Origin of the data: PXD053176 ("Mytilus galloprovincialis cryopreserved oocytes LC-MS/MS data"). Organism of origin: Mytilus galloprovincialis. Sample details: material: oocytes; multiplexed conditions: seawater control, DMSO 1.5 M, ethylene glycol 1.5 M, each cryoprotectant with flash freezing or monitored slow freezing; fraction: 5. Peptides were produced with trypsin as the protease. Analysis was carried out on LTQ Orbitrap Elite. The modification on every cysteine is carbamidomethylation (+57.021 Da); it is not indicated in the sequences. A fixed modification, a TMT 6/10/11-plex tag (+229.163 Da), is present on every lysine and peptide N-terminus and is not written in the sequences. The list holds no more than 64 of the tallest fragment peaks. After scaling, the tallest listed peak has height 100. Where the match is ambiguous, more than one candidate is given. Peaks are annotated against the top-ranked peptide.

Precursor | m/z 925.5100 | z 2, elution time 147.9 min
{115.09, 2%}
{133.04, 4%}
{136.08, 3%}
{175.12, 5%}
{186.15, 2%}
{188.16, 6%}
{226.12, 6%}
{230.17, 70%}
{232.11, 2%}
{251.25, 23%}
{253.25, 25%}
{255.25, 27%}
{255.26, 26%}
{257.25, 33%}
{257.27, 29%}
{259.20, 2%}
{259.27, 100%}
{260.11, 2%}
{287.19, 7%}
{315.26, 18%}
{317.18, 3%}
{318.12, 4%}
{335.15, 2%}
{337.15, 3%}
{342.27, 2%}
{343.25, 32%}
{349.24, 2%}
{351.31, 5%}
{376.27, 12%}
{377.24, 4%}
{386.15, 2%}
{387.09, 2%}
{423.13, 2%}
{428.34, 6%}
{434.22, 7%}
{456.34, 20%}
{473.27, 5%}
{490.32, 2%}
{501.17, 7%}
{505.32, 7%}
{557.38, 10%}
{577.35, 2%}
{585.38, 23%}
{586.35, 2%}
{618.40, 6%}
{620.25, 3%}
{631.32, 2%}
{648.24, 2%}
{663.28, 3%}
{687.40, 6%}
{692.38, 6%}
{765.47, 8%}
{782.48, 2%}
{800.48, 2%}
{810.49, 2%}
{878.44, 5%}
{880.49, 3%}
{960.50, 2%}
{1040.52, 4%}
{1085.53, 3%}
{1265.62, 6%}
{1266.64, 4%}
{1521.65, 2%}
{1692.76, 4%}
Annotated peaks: 133.04 -> immonium C(cam), 230.17 -> intact tag, 315.26 -> a(1), 343.25 -> b(1), 376.27 -> y(1), 386.15 -> int PQC, 423.13 -> int CDF, 428.34 -> a(2), 456.34 -> b(2), 501.17 -> int PQCD, 505.32 -> y(2), 557.38 -> a(3), 585.38 -> b(3), 618.40 -> y(3), 648.24 -> int PQCDF, 765.47 -> y(4), 810.49 -> b(5), 880.49 -> y(5), 1040.52 -> y(6), 1085.53 -> b(7), 1265.62 -> y(8)
Suggested sequence: LLEPQCDFLEK (near certain)
Calculated monoisotopic mass: 1849.0061 Da | Precursor mass error: -0.4 ppm | From protein: Carboxylic ester hydrolase (MGAL_10B030535, A0A8B6D2D7) | Protein's organism: Mytilus galloprovincialis | Residues the ladder does not order: P4-Q5
Likely interfering peptide: GWLTLCVENDVCR, charge 2, m/z 925.96; its peaks: 175.12 -> y(1), 335.15 -> y(2), 434.22 -> y(3), 473.27 -> b(2), 586.35 -> b(3), 663.28 -> y(5), 687.40 -> b(4), 800.48 -> b(5)